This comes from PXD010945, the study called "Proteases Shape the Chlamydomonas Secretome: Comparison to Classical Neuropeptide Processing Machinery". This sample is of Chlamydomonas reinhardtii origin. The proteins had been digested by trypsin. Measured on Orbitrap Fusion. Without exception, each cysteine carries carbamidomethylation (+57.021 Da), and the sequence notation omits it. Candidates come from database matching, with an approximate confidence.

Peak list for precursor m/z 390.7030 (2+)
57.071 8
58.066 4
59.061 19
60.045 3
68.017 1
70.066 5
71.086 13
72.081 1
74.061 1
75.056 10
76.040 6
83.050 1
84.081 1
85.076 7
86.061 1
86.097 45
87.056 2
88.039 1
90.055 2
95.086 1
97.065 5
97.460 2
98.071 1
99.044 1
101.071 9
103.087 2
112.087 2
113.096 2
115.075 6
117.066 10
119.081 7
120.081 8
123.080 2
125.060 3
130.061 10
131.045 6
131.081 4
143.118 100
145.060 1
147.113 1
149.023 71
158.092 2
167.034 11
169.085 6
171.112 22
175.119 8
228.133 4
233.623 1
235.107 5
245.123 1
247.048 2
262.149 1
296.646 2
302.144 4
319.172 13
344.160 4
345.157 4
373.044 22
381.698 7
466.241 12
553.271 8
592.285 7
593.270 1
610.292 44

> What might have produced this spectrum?
GLGSFGSR (prob. 99%)

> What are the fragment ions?
60.045 [imm S]; 86.097 [imm L/I]; 112.087 [imm R-NH3]; 117.066 [internal GS-CO]; 120.081 [imm F]; 143.118 [a2]; 145.060 [internal GS]; 158.092 [y1-NH3]; 171.112 [b2]; 175.119 [y1]; 228.133 [b3]; 233.623 [y4^2]; 235.107 [internal SF]; 245.123 [y2-NH3]; 262.149 [y2]; 296.646 [y6-H2O^2]; 302.144 [y3-NH3]; 319.172 [y3]; 381.698 [parent-H2O^2]; 466.241 [y4]; 553.271 [y5]; 592.285 [y6-H2O]; 593.270 [y6-NH3]; 610.292 [y6]

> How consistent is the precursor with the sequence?
The mass error is -1.5 ppm, as the calculated m/z is 390.7036.

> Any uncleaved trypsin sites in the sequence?
There are none.

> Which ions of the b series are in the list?
b2 and b3.